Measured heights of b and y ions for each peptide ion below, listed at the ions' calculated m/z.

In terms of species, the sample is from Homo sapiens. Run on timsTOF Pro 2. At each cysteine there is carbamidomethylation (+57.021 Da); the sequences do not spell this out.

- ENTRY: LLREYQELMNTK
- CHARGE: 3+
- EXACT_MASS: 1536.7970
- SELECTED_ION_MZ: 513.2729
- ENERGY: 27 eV
Mass|intensity|ion
338.195|21|b5++
362.203|30|y3+
383.277|9|b3+
402.224|52|b6++
432.218|18|y7++
493.244|74|y4+
512.319|43|b4+
513.750|59|y8++
523.287|42|b8++
578.271|35|y9++
606.328|46|y5+
656.322|100|y10++
675.382|63|b5+
696.353|30|b11++
712.864|43|y11++
735.371|82|y6+
803.441|45|b6+
863.429|31|y7+
932.484|25|b7+
$$$$

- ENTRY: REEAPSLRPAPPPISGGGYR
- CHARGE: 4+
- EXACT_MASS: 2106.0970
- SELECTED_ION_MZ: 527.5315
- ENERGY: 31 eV
Mass|intensity|ion
298.643|24|y6++
486.231|9|b4+
509.247|44|y5+
518.780|31|b9++
554.299|100|b10++
596.279|42|y6+
602.825|27|b11++
651.352|24|b12++
670.315|18|b6+
699.878|28|b13++
709.363|38|y7+
719.402|15|y14++
806.416|13|y8+
903.468|20|y9+
$$$$

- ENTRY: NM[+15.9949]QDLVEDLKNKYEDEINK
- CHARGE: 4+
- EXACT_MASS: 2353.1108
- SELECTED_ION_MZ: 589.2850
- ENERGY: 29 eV
Mass|intensity|ion
374.240|55|y3+
503.282|35|y4+
505.171|83|b4+
519.759|62|y8++
601.790|64|b10++
618.255|68|b5+
618.309|77|y5+
640.828|63|y10++
697.370|67|y11++
747.352|38|y6+
754.883|88|y12++
819.404|94|y13++
868.939|100|y14++
910.415|39|y7+
961.393|36|b8+
1047.023|43|y17++
1152.553|34|y9+
1202.572|48|b10+
$$$$

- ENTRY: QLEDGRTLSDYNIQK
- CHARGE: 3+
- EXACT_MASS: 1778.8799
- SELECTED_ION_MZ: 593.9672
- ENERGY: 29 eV
Mass|intensity|ion
275.171|35|y2+
500.757|23|b9++
502.298|19|y4+
543.241|31|b5+
647.841|100|y11++
665.362|26|y5+
696.823|25|b12++
705.355|97|y12++
753.365|34|b13++
769.876|28|y13++
780.389|46|y6+
826.418|31|y14++
867.421|27|y7+
1115.533|21|b10+
1392.639|19|b12+
$$$$

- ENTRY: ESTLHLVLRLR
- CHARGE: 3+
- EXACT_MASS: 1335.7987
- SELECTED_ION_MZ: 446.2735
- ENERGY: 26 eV
Mass|intensity|ion
288.203|45|y2+
328.732|100|y5++
385.274|65|y6++
453.803|58|y7++
510.345|39|y8++
557.388|51|y4+
560.869|56|y9++
581.851|50|b10++
604.385|81|y10++
656.457|38|y5+
769.541|49|y6+
906.600|48|y7+
$$$$

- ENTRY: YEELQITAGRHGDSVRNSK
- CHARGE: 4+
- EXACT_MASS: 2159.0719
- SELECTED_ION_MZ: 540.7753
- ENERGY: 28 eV
Mass|intensity|ion
293.113|24|b2+
345.698|36|y6++
422.156|58|b3+
500.252|19|y9++
535.240|61|b4+
578.302|33|y10++
603.357|8|y5+
606.813|18|y11++
642.332|66|y12++
663.298|11|b5+
690.389|19|y6+
692.856|100|y13++
735.852|4|b13++
749.398|93|y14++
776.383|30|b6+
805.416|27|y7+
813.427|45|y15++
862.438|14|y8+
869.969|20|y16++
934.490|24|y17++
948.467|15|b8+
999.497|40|y9+
$$$$

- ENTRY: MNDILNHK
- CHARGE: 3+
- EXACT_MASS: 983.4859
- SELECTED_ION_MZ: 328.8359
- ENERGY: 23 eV
Mass|intensity|ion
284.172|100|y2+
361.118|77|b3+
398.215|90|y3+
474.202|87|b4+
511.299|99|y4+
739.410|71|y6+
$$$$

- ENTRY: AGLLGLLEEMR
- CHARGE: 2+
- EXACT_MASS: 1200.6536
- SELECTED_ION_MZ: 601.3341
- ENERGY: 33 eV
Mass|intensity|ion
242.150|24|b3+
306.159|24|y2+
355.234|19|b4+
412.255|18|b5+
435.202|34|y3+
525.340|11|b6+
564.245|42|y4+
638.424|20|b7+
677.329|48|y5+
790.413|34|y6+
847.434|100|y7+
960.518|41|y8+
1073.602|16|y9+
1130.624|9|y10+
$$$$

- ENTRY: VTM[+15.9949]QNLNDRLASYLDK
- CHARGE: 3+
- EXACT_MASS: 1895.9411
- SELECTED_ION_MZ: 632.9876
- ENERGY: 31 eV
Mass|intensity|ion
348.159|11|b3+
375.224|26|y3+
538.287|23|y4+
540.788|27|y9++
597.809|44|y10++
601.303|39|b10++
625.319|32|y5+
636.822|17|b11++
654.351|17|y11++
696.356|29|y6+
703.344|14|b6+
711.373|19|y12++
775.402|67|y13++
809.440|13|y7+
817.387|26|b7+
848.920|100|y14++
899.444|35|y15++
1080.568|12|y9+
1088.515|12|b9+
1272.636|3|b11+
$$$$